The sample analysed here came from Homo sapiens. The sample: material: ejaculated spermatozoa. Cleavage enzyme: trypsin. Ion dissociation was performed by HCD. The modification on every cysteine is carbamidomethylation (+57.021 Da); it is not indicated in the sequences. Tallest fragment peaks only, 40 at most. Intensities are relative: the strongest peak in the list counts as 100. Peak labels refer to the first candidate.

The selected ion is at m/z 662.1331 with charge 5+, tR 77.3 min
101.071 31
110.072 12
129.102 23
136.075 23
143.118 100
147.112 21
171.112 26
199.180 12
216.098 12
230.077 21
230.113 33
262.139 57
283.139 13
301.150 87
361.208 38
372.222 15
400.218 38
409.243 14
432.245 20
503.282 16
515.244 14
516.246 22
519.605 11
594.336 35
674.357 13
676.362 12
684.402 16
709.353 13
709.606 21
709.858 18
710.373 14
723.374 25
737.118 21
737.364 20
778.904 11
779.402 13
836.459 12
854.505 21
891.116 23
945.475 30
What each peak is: y1 = 147.112; y7 = 676.362; y14^2 = 710.373; y15^2 = 778.904; y15^3 = 519.605; y24^3 = 891.116; y25^3 = 945.475; b2 = 171.112; y1-H2O = 129.102; a2 = 143.118; internal SGA = 216.098; imm(Q) = 101.071; imm(H) = 110.072; imm(Y) = 136.075; y15^2 M+1 = 779.402
Interpretation: GISSQYSNTEERLWVHGLSKEQTSVSGAQK
Est. probability: 60%
Lower-ranked matches: -
Neutral mass: 3305.629 Da